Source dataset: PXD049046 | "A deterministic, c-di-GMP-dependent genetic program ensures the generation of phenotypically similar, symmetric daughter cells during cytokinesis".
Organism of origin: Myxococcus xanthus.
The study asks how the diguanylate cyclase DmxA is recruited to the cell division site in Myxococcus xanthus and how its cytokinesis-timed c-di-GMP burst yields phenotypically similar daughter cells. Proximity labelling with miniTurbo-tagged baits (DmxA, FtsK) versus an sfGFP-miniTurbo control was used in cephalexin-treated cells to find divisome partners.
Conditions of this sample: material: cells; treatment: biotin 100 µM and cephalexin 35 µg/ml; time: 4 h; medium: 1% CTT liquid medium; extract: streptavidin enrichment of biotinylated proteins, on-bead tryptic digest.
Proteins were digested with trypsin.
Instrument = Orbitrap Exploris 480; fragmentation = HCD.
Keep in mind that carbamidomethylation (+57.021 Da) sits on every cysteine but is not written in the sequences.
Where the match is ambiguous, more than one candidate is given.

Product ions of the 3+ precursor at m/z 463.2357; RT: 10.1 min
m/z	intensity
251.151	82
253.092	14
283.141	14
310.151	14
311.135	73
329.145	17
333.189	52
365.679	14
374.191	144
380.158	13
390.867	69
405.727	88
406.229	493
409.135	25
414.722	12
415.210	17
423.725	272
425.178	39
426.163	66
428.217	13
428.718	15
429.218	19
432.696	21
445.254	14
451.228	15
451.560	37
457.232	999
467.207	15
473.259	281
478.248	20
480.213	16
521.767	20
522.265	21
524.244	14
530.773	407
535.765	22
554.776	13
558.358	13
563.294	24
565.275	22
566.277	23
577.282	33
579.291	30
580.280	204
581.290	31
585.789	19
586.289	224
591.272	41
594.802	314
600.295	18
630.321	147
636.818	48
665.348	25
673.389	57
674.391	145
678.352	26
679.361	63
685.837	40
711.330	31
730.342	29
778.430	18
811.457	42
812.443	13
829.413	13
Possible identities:
- QAQDVVREEASR	0.99
Chemical formula: C55H94N20O22
Precursor error: +0.1 ppm
Matched intensity: 62%
Bond coverage: 8 of 11
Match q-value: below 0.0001
Source protein: Small ribosomal subunit protein uS2 (rpsB, Q1D1H9)
Protein positions: 78-89
Precursor neutral mass: 1386.685 Da
Fragment ions: precursor-18^3 = 457.232, y9^2 = 530.773, y10^2 = 594.802, y8^2 = 473.259, y7^2 = 423.725, y10-17^2 = 586.289, y11^2 = 630.321, y6^2 = 374.191, b3-17 = 311.135, b4-17 = 426.163, y3 = 333.189, y5 = 591.272, b4-18 = 425.178, y6-17 = 730.342, y9-18^2 iso1 = 522.265, y9-18^2 = 521.767, y7-17^2 = 415.210, y6-17^2 = 365.679, b5-18 = 524.244, b3-18 = 310.151, y7-17 = 829.413, b10-18^2 = 554.776, y7-18^2 = 414.722
Likely also present: IHDNVVVK (2+, m/z 462.27): b2 = 251.151, y5 = 558.358, b5 = 579.291, y6 = 673.389, b6 = 678.352